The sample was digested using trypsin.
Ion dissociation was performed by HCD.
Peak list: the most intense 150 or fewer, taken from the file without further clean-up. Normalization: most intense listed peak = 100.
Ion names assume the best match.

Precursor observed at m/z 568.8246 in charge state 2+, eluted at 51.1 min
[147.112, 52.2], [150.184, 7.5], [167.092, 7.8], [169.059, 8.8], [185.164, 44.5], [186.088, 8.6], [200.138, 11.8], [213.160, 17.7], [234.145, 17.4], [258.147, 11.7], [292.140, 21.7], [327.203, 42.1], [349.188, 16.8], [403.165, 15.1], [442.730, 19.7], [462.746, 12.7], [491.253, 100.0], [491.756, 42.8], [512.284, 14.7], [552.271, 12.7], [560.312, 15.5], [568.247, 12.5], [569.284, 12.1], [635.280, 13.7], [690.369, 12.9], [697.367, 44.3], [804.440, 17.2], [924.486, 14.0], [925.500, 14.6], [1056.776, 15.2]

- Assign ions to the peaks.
  147.112 is y1 | 560.312 is y5 | 697.367 is y6 | 349.188 is y6²⁺ | 924.486 is y8 | 462.746 is y8²⁺ | 512.284 is y9²⁺ | 213.160 is b2 | 327.203 is b3 | 258.147 is y2-NH3 | 185.164 is a2

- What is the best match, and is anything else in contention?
  LVNLHGVEQK, probability 0.99

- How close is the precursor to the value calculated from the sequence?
  From the calculated m/z, 568.8248, an error of -0.3 ppm follows.